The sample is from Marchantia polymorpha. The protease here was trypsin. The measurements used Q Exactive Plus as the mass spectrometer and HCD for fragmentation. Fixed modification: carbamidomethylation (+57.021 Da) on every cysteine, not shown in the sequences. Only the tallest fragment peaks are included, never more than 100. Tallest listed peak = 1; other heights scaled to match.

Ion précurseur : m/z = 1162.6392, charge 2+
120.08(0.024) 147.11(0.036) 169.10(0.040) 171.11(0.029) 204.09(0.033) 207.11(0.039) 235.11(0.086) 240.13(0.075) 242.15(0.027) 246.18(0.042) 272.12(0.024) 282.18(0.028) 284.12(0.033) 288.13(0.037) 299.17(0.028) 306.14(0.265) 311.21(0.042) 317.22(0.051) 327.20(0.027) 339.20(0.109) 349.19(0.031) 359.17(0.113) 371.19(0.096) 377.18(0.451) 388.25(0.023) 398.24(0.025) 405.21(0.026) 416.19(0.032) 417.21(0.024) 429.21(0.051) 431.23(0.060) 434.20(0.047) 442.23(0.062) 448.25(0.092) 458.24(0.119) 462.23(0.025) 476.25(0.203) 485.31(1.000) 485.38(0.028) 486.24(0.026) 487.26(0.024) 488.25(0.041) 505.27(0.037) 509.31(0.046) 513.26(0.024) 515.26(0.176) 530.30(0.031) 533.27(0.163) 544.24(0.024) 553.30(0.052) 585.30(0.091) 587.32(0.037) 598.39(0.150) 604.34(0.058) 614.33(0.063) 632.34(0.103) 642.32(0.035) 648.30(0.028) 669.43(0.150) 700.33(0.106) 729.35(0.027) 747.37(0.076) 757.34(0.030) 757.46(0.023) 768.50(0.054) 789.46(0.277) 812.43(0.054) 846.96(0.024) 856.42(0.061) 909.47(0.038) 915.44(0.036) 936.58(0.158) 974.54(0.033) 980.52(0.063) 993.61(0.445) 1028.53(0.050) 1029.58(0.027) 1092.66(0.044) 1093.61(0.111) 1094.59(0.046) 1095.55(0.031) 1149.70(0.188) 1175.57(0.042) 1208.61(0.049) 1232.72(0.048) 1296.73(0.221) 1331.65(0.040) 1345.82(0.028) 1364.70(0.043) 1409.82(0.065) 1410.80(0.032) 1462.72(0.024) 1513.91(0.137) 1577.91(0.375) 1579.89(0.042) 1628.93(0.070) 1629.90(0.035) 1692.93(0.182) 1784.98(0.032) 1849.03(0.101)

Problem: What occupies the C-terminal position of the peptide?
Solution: K = lysine.

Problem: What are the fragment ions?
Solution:
485.31  y5
377.18  b4
993.61  y11
1577.91  y17
789.46  y17(2+)
306.14  b3
1296.73  y14
476.25  b5
1149.70  y13
1692.93  y18
515.26  b6-H2O
533.27  b6
936.58  y10
669.43  y7
598.39  y6
1513.91  y17-CH4SO
458.24  b5-H2O
359.17  b4-H2O
339.20  PAVA internal
632.34  b7
1849.03  y20
371.19  VGVD internal
448.25  a5
585.30  PAIM(ox)GV internal
235.11  b2
747.37  b8
240.13  PAA internal
1628.93  y18-CH4SO
1409.82  y15
614.33  b7-H2O
604.34  a7
768.50  y8
317.22  y3
429.21  PAIM(ox) internal
1028.53  b11
1092.66  y12
1175.57  b12
246.18  y2
1331.65  b14
169.10  PA internal
207.11  a2
288.13  b3-H2O
505.27  a6
915.44  b10
147.11  y1
284.12  DPA internal
974.54  y21(2+)
349.19  a4
171.11  AV internal
282.18  PAI internal
1345.82  y15-CH4SO
299.17  AAVG internal
327.20  AVGV internal
729.35  b8-H2O
242.15  AAV internal
486.24  PAIM(ox)G internal
120.08  imm F
846.96  y18(2+)
272.12  GVD internal
757.46  y17-CH4SO(2+)
388.25  y4

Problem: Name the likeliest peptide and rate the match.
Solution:
1. SFAAVGVDPAIM(ox)GVGPAVAIPAAVK [0.99]

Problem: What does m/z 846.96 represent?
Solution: The peak at m/z 846.96 is assigned to y18(2+), which represents the last 18 residues (DPAIMGVGPAVAIPAAVK), charge 2+.